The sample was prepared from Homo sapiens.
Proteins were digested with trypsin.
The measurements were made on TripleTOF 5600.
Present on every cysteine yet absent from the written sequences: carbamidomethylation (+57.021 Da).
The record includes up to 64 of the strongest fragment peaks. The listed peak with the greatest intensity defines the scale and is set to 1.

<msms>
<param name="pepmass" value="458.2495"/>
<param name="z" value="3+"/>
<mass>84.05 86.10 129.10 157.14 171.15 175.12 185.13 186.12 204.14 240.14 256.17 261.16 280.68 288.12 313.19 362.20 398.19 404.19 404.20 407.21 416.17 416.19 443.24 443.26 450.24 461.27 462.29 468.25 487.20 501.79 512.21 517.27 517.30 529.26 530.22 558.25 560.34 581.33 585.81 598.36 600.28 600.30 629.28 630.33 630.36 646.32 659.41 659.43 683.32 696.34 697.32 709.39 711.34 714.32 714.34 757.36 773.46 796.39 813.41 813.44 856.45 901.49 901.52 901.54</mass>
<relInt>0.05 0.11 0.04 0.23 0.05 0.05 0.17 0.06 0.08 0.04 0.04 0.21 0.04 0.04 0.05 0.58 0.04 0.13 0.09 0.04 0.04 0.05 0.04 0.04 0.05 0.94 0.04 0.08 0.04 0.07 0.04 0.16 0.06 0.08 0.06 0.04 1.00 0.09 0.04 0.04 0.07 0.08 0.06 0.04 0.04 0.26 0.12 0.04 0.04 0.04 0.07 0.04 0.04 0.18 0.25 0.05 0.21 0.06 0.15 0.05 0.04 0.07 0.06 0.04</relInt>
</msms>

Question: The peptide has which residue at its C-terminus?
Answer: K (lysine).

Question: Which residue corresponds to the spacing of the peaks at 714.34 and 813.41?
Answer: Gap: 99.07 | Match: valine (V) | Residue mass: 99.07

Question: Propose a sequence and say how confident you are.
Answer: AIADTGANVVVTGGK
Probability correct: 99%

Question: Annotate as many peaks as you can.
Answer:
86.10 → imm L/I
129.10 → y1-H2O
157.14 → a2
185.13 → b2
204.14 → y2
256.17 → b3
261.16 → y3
280.68 → y6^2
288.12 → int(ADT)
313.19 → int(NVV)
362.20 → y4
443.26 → y5-H2O
461.27 → y5
501.79 → y11^2
529.26 → b6
560.34 → y6
585.81 → y13-H2O^2
600.30 → b7
659.41 → y7
696.34 → b8-H2O
697.32 → b8-NH3
714.34 → b8
773.46 → y8
796.39 → b9-NH3
813.41 → b9
901.52 → y10

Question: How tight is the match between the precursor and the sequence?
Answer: Theoretical m/z 458.2525; mass error -6.6 ppm.

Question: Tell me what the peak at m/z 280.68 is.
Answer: Identity of m/z 280.68: y6^2 - the last 6 residues (VVTGGK), charge 2+.

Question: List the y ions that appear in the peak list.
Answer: y2, y3, y4, y5, y6, y7, y8, y10 and y11.